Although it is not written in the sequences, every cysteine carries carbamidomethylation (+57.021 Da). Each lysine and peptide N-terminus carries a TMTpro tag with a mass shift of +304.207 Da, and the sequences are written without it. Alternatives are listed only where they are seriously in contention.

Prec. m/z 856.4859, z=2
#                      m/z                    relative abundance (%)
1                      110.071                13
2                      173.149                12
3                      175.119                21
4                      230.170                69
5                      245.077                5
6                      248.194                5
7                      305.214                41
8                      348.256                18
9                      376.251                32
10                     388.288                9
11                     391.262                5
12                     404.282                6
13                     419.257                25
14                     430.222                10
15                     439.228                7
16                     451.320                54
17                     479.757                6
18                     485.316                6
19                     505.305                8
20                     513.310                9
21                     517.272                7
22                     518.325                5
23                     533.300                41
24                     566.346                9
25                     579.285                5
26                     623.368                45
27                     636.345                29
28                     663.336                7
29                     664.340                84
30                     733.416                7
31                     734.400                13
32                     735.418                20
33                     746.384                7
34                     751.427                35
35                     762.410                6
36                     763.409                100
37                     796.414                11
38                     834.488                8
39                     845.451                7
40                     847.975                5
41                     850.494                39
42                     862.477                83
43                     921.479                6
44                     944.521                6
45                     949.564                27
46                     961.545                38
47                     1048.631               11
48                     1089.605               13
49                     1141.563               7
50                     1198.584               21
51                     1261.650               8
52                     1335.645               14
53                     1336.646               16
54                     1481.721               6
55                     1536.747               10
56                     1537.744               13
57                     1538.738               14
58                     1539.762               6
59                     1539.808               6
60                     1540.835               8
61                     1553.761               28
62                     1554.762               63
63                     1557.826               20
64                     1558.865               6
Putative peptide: NNMVVVQGDK
Chance of being right: 0.99
Close rivals: nothing close
Formula: C61[13C]14H128N16[15N]4O22S; Theoretical neutral mass: 1710.9584 Da; Precursor mass error: -0.7 ppm; Matched intensity: 60%; Backbone bonds with an ion: 9 of 9; Source protein: Titin (TTN, Q8WZ42); Protein positions: 13874-13883; Residues the ladder does not order: none
Fragment annotation:
| m/z | ion |
|---|---|
| 451.320 | y1+ |
| 566.346 | y2+ |
| 623.368 | y3+ |
| 751.427 | y4+ |
| 850.494 | y5+ |
| 949.564 | y6+ |
| 1048.631 | y7+ |
| 419.257 | b1+ |
| 533.300 | b2+ |
| 664.340 | b3+ |
| 763.409 | b4+ |
| 862.477 | b5+ |
| 961.545 | b6+ |
| 1089.605 | b7+ |
| 1261.650 | b9+ |
| 733.416 | y4-H2O+ |
| 734.400 | y4-NH3+ |
| 746.384 | b4-NH3+ |
| 845.451 | b5-NH3+ |
| 944.521 | b6-NH3+ |
| 391.262 | a1+ |
| 505.305 | a2+ |
| 636.345 | a3+ |
| 735.418 | a4+ |
| 834.488 | a5+ |
| 847.975 | prec-NH3++ |
| 305.214 | intact tag |

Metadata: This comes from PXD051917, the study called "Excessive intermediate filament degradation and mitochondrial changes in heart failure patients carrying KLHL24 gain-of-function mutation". Source organism: Homo sapiens. Digestion: trypsin. Which instrument and fragmentation? Orbitrap Exploris 480 and HCD.